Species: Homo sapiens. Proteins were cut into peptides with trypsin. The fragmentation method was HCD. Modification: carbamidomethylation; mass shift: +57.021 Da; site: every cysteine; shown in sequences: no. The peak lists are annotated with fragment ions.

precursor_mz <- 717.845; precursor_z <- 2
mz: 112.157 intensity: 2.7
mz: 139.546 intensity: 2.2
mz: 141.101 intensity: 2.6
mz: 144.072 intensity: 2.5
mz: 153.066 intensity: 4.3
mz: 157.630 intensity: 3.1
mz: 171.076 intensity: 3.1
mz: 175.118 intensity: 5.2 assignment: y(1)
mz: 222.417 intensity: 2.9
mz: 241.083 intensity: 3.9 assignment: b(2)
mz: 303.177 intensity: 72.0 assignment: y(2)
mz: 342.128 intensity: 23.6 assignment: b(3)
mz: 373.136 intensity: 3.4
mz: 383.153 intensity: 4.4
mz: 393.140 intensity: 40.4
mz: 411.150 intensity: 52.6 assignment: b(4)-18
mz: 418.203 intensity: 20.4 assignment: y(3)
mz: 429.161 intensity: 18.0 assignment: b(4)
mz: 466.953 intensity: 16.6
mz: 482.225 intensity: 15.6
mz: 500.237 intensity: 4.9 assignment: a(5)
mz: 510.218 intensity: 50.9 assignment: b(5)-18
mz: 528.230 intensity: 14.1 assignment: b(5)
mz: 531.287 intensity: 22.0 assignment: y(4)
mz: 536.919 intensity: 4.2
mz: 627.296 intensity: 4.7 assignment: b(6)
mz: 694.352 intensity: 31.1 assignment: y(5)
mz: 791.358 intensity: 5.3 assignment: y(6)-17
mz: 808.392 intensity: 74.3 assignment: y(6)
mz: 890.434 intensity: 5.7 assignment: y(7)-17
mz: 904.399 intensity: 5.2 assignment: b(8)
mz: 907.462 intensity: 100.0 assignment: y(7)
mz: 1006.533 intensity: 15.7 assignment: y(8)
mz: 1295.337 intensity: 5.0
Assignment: (pyro)-QETSVVNYIDQR
How sure: 0.99
Mods: cyclisation to pyroglutamate on the N-terminus
Chemical formula: C61H95N17O23
Monoisotopic mass: 1433.6787 Da
Bond coverage: 10 of 11
Species: Homo sapiens
Precursor neutral mass: 1433.675 Da